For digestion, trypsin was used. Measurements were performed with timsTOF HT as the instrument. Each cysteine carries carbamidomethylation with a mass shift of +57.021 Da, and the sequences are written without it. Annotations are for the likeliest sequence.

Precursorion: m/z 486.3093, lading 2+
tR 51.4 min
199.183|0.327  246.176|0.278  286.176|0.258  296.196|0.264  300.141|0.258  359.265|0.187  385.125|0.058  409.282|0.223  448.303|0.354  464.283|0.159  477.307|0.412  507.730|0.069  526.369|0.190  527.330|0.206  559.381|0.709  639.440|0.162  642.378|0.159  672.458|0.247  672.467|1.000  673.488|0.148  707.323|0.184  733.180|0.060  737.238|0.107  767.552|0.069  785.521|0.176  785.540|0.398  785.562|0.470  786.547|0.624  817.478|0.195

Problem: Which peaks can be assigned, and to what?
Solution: 359.265 y3, 477.307 prec-H2O^2, 559.381 y5, 672.467 y6, 767.552 y7-H2O, 785.540 y7

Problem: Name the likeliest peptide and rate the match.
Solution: {"GELILSLVK": "98%"}

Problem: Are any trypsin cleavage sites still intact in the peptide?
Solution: No, none.

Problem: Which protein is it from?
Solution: GTP-binding protein (NEF87_000693, A0ABY6HLM2), residues 213 to 221.

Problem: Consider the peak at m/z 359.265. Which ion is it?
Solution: You are looking at y3 at m/z 359.265, which corresponds to the last 3 residues (LVK), charge 1+.